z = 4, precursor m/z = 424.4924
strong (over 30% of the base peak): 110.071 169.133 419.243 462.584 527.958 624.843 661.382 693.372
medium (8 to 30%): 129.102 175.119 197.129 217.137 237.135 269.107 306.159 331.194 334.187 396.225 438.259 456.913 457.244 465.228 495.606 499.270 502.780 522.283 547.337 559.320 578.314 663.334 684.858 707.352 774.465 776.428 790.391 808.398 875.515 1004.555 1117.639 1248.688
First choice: IPVHMIETINKLMR [secure, 99%]
Error: +2.0 ppm | Cleavages seen: 13 of 13 | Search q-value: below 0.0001 | Taxon: Akkermansia muciniphila | Precursor neutral mass: 1693.940 Da
Peaks accounted for:
- 462.58: y11+++
- 661.38: y5
- 693.37: y11++
- 527.96: y13+++
- 169.13: internal PV-CO
- 419.24: y3
- 624.84: y10++
- 110.07: immonium H
- 547.34: y4
- 438.26: y7++
- 1004.56: y8
- 1117.64: y9
- 559.32: y9++
- 334.19: internal PVH
- 502.78: y8++
- 875.52: y7
- 306.16: y2
- 495.61: y12+++
- 269.11: internal HM
- 197.13: internal PV
- 707.35: internal PVHMIE
- 331.19: y5++
- 774.47: y6
- 465.23: internal PVHM
- 578.31: b5
- 684.86: y11-NH3++
- 175.12: y1
- 237.14: internal VH
- 1248.69: y10

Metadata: Organism(s): Akkermansia muciniphila ATCC BAA-835. Conditions of this sample: strain: MucT (ATCC BAA-835); material: cells; medium: basal medium; treatment: vehicle control; time: 12 h. Protein digestion was performed with trypsin. Acquisition details: instrument Orbitrap Exploris 480, fragmentation HCD.